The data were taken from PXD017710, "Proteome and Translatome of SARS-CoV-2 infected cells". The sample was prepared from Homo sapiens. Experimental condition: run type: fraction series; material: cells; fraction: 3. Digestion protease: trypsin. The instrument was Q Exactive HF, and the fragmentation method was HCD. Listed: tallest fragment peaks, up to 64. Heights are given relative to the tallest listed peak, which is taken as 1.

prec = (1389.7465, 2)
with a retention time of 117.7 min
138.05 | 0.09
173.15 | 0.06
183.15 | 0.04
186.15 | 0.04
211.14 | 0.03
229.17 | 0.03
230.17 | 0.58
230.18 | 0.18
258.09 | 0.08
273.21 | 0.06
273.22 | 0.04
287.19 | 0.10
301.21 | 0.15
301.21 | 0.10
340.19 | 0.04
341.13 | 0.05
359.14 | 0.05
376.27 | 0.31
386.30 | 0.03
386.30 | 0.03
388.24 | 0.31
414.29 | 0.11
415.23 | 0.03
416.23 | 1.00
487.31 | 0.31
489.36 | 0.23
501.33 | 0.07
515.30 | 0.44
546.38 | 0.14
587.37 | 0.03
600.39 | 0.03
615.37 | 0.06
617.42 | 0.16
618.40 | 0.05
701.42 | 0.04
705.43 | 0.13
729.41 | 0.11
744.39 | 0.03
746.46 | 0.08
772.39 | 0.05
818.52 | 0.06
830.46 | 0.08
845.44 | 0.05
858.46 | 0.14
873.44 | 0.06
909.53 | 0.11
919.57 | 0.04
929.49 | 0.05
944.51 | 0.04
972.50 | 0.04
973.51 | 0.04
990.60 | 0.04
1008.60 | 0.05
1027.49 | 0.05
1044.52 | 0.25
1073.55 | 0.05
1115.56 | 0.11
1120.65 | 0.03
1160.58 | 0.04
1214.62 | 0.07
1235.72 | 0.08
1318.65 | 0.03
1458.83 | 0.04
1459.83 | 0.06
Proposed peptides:
  [+229.1629]-AISNNEADAVTLDGGLVYEAGLK[+229.1629]: very strong, 99%
Mods: a TMT 6/10/11-plex tag on the N-terminus and a TMT 6/10/11-plex tag on K23
Monoisotopic mass: 2777.4853 Da
Bond coverage: 18 of 22
From protein: Serotransferrin (TF, Q29443)
Position in protein: 69-91
Explained peaks: cleaved tag 230.17 | a1 273.21 | b1 301.21 | y1 376.27 | a2 386.30 | b2 414.29 | y2 489.36 | b3 501.33 | y3 546.38 | a4 587.37 | y4-NH3 600.39 | b4 615.37 | y4 617.42 | a5 701.42 | b5 729.41 | y5 746.46 | a6 830.46 | b6 858.46 | y6 909.53 | b7 929.49 | y7 1008.60 | b8-NH3 1027.49 | b8 1044.52 | b9 1115.56 | b10 1214.62 | y10 1235.72